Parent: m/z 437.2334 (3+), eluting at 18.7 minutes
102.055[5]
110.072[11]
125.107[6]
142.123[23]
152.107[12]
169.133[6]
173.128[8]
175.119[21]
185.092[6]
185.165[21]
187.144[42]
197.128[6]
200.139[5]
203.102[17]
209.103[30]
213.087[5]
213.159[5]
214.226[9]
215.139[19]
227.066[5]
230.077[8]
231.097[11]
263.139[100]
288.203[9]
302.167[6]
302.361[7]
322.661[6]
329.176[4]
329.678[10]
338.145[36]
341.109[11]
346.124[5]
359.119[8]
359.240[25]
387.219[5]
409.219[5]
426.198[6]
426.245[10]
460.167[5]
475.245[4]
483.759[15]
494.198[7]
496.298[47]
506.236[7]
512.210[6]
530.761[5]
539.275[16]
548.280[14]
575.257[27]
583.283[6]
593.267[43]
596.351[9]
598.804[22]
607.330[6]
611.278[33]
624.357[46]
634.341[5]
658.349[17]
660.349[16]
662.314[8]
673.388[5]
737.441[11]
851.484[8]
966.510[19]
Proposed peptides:
1. LTEDNIQHALR, confident, 99%
PTMs: none; Monoisotopic mass: 1308.6786 Da; Backbone bonds with an ion: 10 of 10; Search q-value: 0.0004; Protein match: Signal recognition particle protein (ffh, A0AAP3HFS4); Position in protein: 22-32; Organism: Legionella pneumophila; Order not shown by the fragments: none
Marked peaks:
y4	496.298
y5	624.357
a2	187.144
y3	359.240
y10++	598.804
y1	175.119
b2	215.139
y8	966.510
y9-H2O++	539.275
y8++	483.759
y9++	548.280
y6	737.441
H immonium	110.072
int. EDN-H2O	341.109
y7++	426.245
y2	288.203
y7	851.484
int. EDN	359.119
y5-NH3	607.330
b2-H2O	197.128
int. TED	346.124
int. TEDN	460.167
E immonium	102.055
y8-NH3++	475.245

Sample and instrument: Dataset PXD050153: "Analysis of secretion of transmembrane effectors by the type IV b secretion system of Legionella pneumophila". The sample originates from Legionella pneumophila. Peptides were produced with trypsin as the protease. The instrument was Q Exactive, and the fragmentation method was HCD.